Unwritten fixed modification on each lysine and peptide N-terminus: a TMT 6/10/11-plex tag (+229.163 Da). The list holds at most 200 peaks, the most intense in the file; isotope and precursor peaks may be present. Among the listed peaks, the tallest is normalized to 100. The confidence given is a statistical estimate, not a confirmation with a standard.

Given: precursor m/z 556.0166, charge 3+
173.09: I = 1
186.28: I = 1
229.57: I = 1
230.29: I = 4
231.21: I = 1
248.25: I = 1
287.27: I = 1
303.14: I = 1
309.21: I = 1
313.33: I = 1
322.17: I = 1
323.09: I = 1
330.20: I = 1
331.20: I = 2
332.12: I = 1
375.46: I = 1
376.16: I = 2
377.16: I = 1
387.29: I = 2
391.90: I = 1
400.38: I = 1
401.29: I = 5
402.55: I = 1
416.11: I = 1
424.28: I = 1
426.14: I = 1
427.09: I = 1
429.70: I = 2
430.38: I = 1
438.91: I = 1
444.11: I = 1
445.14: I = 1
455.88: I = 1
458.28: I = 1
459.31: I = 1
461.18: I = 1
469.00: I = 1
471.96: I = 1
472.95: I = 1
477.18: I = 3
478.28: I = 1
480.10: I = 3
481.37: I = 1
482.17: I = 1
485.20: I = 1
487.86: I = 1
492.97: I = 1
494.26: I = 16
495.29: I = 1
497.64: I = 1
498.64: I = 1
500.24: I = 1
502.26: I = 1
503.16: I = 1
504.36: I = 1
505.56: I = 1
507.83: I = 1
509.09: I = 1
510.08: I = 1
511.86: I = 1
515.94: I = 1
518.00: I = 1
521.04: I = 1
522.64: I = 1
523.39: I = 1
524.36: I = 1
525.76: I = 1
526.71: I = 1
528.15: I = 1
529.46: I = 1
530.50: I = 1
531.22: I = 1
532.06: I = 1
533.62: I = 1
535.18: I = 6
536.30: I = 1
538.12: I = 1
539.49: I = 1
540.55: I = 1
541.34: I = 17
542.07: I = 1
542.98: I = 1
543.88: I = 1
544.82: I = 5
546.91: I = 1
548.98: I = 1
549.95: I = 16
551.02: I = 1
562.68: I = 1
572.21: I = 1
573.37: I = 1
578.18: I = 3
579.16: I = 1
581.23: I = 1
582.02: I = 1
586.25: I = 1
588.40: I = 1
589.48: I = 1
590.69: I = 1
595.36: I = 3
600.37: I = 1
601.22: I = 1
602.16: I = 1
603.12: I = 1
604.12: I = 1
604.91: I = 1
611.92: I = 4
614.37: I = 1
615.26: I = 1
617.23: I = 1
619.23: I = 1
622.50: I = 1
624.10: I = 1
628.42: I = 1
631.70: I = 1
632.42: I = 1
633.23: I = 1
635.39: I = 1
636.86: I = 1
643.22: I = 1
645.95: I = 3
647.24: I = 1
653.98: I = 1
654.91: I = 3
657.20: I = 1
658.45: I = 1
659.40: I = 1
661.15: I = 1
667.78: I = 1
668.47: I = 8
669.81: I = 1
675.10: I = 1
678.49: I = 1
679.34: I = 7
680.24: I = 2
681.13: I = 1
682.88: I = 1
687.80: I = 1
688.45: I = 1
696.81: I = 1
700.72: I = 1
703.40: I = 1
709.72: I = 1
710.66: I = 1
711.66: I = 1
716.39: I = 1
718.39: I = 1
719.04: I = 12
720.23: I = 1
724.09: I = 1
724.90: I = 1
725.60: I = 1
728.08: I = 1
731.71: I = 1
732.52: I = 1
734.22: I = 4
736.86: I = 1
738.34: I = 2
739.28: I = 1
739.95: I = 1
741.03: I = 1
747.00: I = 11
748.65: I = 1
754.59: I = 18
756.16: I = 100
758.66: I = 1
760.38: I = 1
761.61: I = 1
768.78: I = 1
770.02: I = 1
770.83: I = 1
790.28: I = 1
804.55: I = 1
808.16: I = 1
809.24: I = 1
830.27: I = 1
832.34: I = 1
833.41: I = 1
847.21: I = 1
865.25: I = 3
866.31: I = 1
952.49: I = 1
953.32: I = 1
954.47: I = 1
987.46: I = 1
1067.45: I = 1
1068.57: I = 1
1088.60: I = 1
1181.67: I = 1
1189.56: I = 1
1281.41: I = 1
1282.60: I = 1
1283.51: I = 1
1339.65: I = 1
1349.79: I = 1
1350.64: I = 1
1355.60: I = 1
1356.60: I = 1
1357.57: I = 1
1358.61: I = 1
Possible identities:
1) TLKGETTTK	99%
PTMs: only the fixed ones; Chemical formula: C65[13C]12H135N14[15N]3O22; Calculated monoisotopic mass: 1665.0281 Da; Mass error: -0.1 ppm; Share of listed intensity explained: 25%; Bond coverage: 7 of 8; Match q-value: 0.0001; Protein: Immunoglobulin G-binding protein G (spg, P06654); Protein's organism: Streptococcus sp.; Neutral mass: 1665.028 Da
Explained peaks:
331.20  b1
376.16  y1
377.16  y1 13C
401.29  b3²⁺
477.18  y2
478.28  y2 13C
494.26  b5²⁺
544.82  b6²⁺
549.95  prec-H2O³⁺
578.18  y3
579.16  y3 13C
595.36  b7²⁺
611.92  y7²⁺
645.95  b8²⁺
668.47  y8²⁺
679.34  y4
680.24  y4 13C
865.25  y6
866.31  y6 13C

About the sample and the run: Taxonomy: Homo sapiens. Experimental condition: strain: WM3918; material: melanoma cells; genotype: CRKL overexpression; extract: anti-V5 immunoprecipitation; multiplexed groups: V5-tagged CRKL bait (6 replicates) and untagged CRKL control (5 replicates). enzyme=trypsin. These are CID spectra acquired on Orbitrap Fusion Lumos. Expect fragment mass errors of up to 0.5 m/z.